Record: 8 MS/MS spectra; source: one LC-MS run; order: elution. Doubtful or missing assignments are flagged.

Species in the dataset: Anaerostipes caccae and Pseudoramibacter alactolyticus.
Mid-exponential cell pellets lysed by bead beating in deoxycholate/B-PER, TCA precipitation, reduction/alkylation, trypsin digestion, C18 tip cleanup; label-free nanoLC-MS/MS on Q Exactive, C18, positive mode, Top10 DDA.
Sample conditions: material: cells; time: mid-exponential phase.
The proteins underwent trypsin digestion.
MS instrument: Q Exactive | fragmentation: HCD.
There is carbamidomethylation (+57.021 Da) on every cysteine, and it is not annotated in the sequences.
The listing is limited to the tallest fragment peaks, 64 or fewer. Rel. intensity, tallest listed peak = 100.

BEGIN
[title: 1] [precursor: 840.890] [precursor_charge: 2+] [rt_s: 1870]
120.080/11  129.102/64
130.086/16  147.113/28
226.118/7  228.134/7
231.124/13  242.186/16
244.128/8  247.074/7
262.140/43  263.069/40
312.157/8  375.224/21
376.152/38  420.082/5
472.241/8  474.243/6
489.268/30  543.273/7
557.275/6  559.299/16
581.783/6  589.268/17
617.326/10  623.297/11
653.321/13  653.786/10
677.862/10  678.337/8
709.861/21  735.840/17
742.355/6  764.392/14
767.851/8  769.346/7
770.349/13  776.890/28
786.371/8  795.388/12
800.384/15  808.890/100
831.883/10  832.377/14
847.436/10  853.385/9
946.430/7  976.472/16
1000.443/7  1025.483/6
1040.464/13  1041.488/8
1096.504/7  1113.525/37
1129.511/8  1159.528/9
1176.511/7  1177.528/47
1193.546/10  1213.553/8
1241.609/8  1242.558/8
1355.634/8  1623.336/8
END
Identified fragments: {"147.113": "y1", "262.140": "y2", "375.224": "y3", "489.268": "y4", "617.326": "y5", "764.392": "y6", "1040.464": "y8", "1177.528": "y9", "589.268": "y9++", "653.321": "y10++", "709.861": "y11++", "263.069": "b2", "376.152": "b3", "770.349": "b6", "653.786": "b10++", "129.102": "y1-H2O", "130.086": "y1-NH3", "244.128": "y2-H2O", "472.241": "y4-NH3", "847.436": "y7-CH4SO", "976.472": "y8-CH4SO", "1113.525": "y9-CH4SO", "1159.528": "y9-H2O", "677.862": "y11-CH4SO++", "312.157": "b3-CH4SO", "623.297": "b5-H2O", "853.385": "b7-CH4SO", "1242.558": "b10-CH4SO", "1355.634": "b11-CH4SO", "742.355": "a6", "808.890": "precursor-CH4SO++", "831.883": "precursor-H2O++", "832.377": "precursor-NH3++", "228.134": "internal-NL", "242.186": "internal-LK", "120.080": "immonium F"}
Candidate: M(ox)DLKHEM(ox)FQNLDK, high
PTMs: oxidation on M1 and oxidation on M7
Calculated mass: 1679.7647 Da
Share of listed intensity explained: 74%
Measured neutral mass: 1679.765 Da

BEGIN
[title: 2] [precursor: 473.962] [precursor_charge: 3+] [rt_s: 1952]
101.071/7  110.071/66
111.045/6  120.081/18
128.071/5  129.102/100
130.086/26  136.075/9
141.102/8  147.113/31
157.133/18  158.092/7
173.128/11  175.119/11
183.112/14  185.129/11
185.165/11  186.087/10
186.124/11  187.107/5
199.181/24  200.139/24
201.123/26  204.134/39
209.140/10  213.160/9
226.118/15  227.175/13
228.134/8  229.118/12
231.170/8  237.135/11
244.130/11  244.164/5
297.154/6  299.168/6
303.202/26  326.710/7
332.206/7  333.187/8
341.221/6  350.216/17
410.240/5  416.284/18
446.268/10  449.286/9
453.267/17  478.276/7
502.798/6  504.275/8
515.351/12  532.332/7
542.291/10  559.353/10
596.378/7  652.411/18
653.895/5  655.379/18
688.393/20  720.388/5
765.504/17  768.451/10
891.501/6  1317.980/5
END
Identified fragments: {"147.113": "y1", "204.134": "y2", "303.202": "y3", "416.284": "y4", "515.351": "y5", "652.411": "y6", "326.710": "y6++", "765.504": "y7", "532.332": "y10++", "596.378": "y11++", "653.895": "y12++", "229.118": "b2", "542.291": "b5", "655.379": "b6", "768.451": "b7", "453.267": "b8++", "502.798": "b9++", "129.102": "y1-H2O", "130.086": "y1-NH3", "186.124": "y2-H2O", "187.107": "y2-NH3", "410.240": "b4-H2O", "201.123": "a2", "158.092": "internal-AN-CO", "185.165": "internal-VI-CO", "186.087": "internal-AN", "199.181": "internal-II-CO", "200.139": "internal-KA", "209.140": "internal-HV-CO", "213.160": "internal-VI", "227.175": "internal-II", "228.134": "internal-NI", "237.135": "internal-HV", "244.130": "internal-DK", "299.168": "internal-ANI", "350.216": "internal-IHV", "449.286": "internal-HVIV", "478.276": "internal-NIIH", "110.071": "immonium H"}
Candidate: LDKANIIHVIVGK, high
PTMs: none
Calculated mass: 1418.8609 Da
Share of listed intensity explained: 74%
Measured neutral mass: 1418.864 Da

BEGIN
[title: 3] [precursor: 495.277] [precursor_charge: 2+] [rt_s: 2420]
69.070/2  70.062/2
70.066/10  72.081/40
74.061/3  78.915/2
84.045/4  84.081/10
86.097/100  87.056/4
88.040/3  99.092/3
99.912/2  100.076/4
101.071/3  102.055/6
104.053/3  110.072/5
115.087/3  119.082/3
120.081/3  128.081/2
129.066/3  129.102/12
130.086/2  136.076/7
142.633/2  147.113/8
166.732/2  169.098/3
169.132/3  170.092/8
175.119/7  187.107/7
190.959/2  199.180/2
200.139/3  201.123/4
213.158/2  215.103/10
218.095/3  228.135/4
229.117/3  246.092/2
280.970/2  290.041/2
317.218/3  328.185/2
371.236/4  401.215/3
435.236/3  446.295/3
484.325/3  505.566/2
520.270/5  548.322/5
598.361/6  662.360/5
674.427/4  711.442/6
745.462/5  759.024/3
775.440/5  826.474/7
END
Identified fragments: {"175.119": "y1", "435.236": "y3", "548.322": "y4", "662.360": "y5", "775.440": "y6", "215.103": "b2", "328.185": "b3", "371.236": "y3-CH4SO", "484.325": "y4-CH4SO", "598.361": "y5-CH4SO", "826.474": "y7-CH4SO", "187.107": "a2", "200.139": "internal-LN-CO", "201.123": "internal-DL-CO", "228.135": "internal-LN", "229.117": "internal-DL", "72.081": "immonium V", "86.097": "immonium L/I", "87.056": "immonium N", "88.040": "immonium D", "104.053": "immonium M"}
Candidate: VDLNILM(ox)R, fairly high
PTMs: oxidation on M7
Calculated mass: 988.5376 Da
Share of listed intensity explained: 58%
Measured neutral mass: 988.539 Da

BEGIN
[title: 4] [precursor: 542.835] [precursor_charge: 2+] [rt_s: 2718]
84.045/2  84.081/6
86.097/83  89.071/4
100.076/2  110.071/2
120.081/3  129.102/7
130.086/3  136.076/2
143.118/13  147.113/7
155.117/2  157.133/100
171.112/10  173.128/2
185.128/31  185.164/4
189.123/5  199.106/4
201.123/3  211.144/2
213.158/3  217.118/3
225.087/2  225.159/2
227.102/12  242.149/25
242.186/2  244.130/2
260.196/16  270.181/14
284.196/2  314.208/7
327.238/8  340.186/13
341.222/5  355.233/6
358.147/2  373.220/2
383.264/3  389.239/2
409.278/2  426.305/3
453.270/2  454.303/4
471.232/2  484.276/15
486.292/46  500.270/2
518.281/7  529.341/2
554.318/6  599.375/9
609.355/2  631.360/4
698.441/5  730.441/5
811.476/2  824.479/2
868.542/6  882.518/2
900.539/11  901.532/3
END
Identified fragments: {"147.113": "y1", "389.239": "y3", "242.149": "b2", "355.233": "b3", "484.276": "b4", "129.102": "y1-H2O", "130.086": "y1-NH3", "143.118": "a1", "327.238": "a3", "84.045": "immonium E-H2O", "84.081": "immonium K-NH3", "86.097": "immonium L/I"}
Candidate: K(ac)AIEVLIEK, low or K(ac)AIEVLEIK, very low
Measured neutral mass: 1083.655 Da

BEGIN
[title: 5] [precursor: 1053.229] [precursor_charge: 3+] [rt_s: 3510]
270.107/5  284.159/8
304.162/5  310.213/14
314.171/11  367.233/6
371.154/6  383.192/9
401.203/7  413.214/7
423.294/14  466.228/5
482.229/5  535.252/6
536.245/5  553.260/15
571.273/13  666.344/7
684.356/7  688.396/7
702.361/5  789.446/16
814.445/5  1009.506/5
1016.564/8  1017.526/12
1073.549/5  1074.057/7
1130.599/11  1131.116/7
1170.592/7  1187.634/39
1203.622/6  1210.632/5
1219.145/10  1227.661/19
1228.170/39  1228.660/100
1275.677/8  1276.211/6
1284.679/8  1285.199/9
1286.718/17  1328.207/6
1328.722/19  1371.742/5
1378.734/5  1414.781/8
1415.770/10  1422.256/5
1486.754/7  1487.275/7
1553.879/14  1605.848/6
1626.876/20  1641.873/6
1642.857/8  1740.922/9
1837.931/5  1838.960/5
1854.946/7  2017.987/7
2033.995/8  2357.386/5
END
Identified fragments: no ion series assigned
Candidate: none found
Measured neutral mass: 3156.665 Da

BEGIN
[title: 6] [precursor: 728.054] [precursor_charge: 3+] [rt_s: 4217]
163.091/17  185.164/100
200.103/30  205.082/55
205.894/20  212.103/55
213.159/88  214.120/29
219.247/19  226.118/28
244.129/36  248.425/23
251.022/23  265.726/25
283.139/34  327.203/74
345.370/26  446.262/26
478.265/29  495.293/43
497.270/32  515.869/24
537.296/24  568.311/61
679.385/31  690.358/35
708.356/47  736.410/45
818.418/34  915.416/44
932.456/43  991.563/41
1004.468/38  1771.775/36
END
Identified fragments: {"205.082": "y2", "446.262": "y4", "708.356": "y6", "690.358": "y20+++", "213.159": "b2", "327.203": "b3", "495.293": "b5", "991.563": "b10", "1004.468": "y9-NH3", "478.265": "b5-NH3", "185.164": "a2", "200.103": "internal-AQ", "212.103": "internal-NP", "214.120": "internal-VN", "244.129": "internal-DK", "283.139": "internal-NPA", "497.270": "internal-PSLAQ", "568.311": "internal-PSLAQA"}
Candidate: IVNPAPSLAQAVQNAFDKIDA, fairly high
PTMs: none
Calculated mass: 2181.1430 Da
Share of listed intensity explained: 65%
Measured neutral mass: 2181.140 Da

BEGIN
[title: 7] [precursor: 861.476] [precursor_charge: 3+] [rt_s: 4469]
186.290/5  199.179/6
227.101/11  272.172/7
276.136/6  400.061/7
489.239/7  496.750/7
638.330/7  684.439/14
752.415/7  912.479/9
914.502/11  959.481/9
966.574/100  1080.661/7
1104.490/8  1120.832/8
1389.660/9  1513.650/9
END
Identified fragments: no ion series assigned
Candidate: not identified
Measured neutral mass: 2581.406 Da

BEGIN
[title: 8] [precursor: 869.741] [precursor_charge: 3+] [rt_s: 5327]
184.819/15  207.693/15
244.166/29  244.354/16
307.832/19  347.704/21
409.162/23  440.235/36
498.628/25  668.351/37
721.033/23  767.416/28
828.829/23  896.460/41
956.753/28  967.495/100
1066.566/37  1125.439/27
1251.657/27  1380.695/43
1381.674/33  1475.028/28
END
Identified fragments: no ion series assigned
Candidate: unassigned
Measured neutral mass: 2606.201 Da